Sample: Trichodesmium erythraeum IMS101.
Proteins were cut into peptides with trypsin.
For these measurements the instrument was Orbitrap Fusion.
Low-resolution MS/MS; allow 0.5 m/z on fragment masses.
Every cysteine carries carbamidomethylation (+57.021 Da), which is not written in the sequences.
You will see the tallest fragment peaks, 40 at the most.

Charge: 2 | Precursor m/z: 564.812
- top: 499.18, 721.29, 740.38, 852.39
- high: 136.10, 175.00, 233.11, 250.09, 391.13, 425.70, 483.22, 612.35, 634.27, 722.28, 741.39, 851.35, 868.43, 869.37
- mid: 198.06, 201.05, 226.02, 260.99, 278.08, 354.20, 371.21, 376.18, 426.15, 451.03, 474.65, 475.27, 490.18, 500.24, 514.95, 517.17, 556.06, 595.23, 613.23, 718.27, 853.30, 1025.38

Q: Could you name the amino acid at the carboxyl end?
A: Arginine (R).

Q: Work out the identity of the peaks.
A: 175.00 is y1, 499.18 is y4, 250.09 is y4^2+, 612.35 is y5, 740.38 is y6, 868.43 is y7, 483.22 is y8^2+, 260.99 is b2, 517.17 is b4, 595.23 is y5-NH3, 233.11 is a2, 371.21 is b3-H2O or y6^2+, 556.06 is precursor-H2O^2+, 500.24 is y4 isotope, 741.39 is y6 isotope, 869.37 is y7 isotope

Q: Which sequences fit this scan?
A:
  YPQQLPNIR, 99%

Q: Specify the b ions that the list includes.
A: b2 and b4.

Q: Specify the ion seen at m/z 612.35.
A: Peak m/z 612.35 -> y5: the last 5 residues (LPNIR), charge 1+.

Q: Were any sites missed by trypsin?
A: No, none.

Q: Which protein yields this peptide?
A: histidine kinase (Tery_4749, Q10VL9), residues 663 to 671.